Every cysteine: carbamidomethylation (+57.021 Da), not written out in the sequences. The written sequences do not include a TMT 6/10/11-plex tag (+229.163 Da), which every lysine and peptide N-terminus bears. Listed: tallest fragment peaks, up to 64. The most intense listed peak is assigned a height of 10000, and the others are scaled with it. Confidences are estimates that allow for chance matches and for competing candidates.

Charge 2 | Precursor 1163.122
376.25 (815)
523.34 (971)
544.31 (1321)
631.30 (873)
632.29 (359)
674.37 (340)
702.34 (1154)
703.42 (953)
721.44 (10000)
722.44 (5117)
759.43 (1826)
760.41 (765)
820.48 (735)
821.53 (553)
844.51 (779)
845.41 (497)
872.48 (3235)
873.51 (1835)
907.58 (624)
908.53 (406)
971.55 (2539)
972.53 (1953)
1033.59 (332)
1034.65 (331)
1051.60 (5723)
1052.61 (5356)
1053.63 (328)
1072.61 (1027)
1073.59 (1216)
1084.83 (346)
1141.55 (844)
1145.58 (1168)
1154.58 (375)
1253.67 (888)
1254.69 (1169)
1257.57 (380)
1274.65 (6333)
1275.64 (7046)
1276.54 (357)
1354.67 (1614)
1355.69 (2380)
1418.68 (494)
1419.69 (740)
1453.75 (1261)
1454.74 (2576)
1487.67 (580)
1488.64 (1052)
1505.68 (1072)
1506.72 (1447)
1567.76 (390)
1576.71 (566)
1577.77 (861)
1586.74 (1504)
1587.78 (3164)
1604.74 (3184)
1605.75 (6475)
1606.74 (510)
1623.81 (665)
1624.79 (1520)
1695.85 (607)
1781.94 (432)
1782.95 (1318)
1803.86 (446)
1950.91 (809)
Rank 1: GQESAGIVTSDGSSVPTFK
How sure: almost certain
Competing matches: none close
Monoisotopic mass: 2324.2266 Da
Backbone bonds with an ion: 13 of 18
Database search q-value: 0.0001
Protein: Amidophosphoribosyltransferase (PPAT, Q06203)
Location: 44-62
Fragment annotation: 721.44 (y4), 1274.65 (b11), 1051.60 (y8), 722.44 (y4 13C), 872.48 (b7), 1604.74 (b15), 1587.78 (b15-NH3), 971.55 (b8), 972.53 (b8 13C), 873.51 (b7 13C), 759.43 (b6), 1354.67 (y11), 1586.74 (b15-H2O), 544.31 (b3), 1453.75 (y12), 702.34 (b5), 1505.68 (b14), 1488.64 (b14-NH3), 1072.61 (b9), 523.34 (y2), 1253.67 (y10), 631.30 (b4), 1141.55 (b10-H2O), 376.25 (y1), 844.51 (a7), 760.41 (b6 13C), 820.48 (y5), 1623.81 (y14), 907.58 (y6), 1487.67 (b14-H2O), 1576.71 (a15), 1418.68 (b13), 1781.94 (y16), 908.53 (y6 13C), 1257.57 (b11-NH3), 632.29 (b4 13C), 674.37 (a5), 1033.59 (y8-H2O)

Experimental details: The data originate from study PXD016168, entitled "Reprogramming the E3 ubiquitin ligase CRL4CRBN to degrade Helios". This sample is of Homo sapiens origin. Recorded for this sample: run type: fraction series; strain: Jurkat; material: cells; health: T-cell acute lymphoblastic leukemia cell line; time: 4 hours; tmt channels: vehicle (DMSO) x3, ALV1 1 µM, ALV2 1 µM; fraction: 6. Proteolytic enzyme: trypsin. Acquisition details: instrument Orbitrap Fusion Lumos, fragmentation CID. Fragment tolerance: 0.5 m/z.